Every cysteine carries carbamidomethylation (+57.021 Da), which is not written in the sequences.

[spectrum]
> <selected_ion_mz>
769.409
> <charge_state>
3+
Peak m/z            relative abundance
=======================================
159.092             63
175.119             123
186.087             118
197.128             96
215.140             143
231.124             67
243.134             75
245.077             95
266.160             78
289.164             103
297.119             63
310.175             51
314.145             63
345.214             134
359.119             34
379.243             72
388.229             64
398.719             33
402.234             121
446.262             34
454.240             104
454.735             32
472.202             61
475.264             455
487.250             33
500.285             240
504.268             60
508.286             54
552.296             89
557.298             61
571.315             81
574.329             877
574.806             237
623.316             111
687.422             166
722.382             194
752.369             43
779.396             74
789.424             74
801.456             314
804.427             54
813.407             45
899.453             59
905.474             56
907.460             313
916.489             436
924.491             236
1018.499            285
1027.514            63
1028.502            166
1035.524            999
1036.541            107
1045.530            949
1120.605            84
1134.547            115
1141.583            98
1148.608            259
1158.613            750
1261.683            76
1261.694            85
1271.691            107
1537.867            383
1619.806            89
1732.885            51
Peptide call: KHLEDVGQQIIEDNIVSVNR (confident, 99%)
PTMs: none
Matched intensity: 77%
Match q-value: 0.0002
Protein match: MPN domain-containing protein (BJF96_g756, A0A2J8CNM7)
Location: 285-304
Organism: Verticillium dahliae
Observed mass: 2305.205 Da
Order taken from the database: K1-H2
Identified fragments: y1 (175.119), y2 (289.164), y3 (388.229), y4 (475.264), y5 (574.329), y6 (687.422), y7 (801.456), y8 (916.489), y9 (1045.530), y10 (1158.613), y11 (1271.691), b2 (266.160), b3 (379.243), b4 (508.286), b5 (623.316), b6 (722.382), b7 (779.396), b8 (907.460), b8 2+ (454.240), b9 (1035.524), b10 (1148.608), b10 2+ (574.806), b11 (1261.694), b14 (1619.806), b15 (1732.885), y5-NH3 (557.298), y8-NH3 (899.453), y9-H2O (1027.514), y9-NH3 (1028.502), y10-NH3 (1141.583), b9-NH3 (1018.499), internal-GQ (186.087), internal-LE-CO (215.140), internal-LE (243.134), internal-ED (245.077), internal-GQQ (314.145), internal-EDN (359.119), internal-IEDN (472.202)

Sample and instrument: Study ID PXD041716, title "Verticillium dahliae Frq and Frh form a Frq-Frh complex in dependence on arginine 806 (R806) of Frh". Sample origin: Verticillium dahliae JR2. Conditions of this sample: strain: JR2; material: mycelium; medium: simulated xylem medium; time: 2 days; extract: GFP pull-down eluate. The enzyme used for digestion was trypsin. Spectra from Q Exactive HF. Charge deconvolution was applied to those fragments whose charge was readable.